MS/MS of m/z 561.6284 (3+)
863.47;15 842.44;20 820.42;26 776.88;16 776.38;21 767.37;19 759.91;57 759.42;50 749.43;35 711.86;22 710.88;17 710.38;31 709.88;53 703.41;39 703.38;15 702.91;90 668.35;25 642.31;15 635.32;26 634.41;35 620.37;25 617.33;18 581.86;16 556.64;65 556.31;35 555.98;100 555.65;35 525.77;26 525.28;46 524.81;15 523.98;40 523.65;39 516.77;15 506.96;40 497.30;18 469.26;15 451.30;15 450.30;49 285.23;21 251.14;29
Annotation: 251.14: a2; 450.30: y4; 451.30: y4 13C; 469.26: y13+++; 506.96: b14+++; 523.65: y14+++; 525.28: b9++ or y10++; 555.98: p-H2O+++; 617.33: b5-H2O or b11++; 634.41: y6; 702.91: y13++; 709.88: b13++; 749.43: y7; 759.42: b14++; 820.42: b7; 863.47: y8
Plausible peptides: {"DYDKIGKNDAIGKVF": "confident"}
Modified residues: none | Precursor mass error: -2.5 ppm | Bonds covered: 8 of 14 | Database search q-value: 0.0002 | Source protein: Synaptotagmin-1 (SYT1, P21579) | Order not shown by the fragments: D3-K7, A10-I11, G12-K13

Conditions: Sample from Homo sapiens. Conditions of this sample: material: neural retina; clinical group: healthy (no visual impairment). Enzyme: chymotrypsin. Acquisition was done on timsTOF Pro 2. The fragment scans are low resolution (about ±0.5 m/z).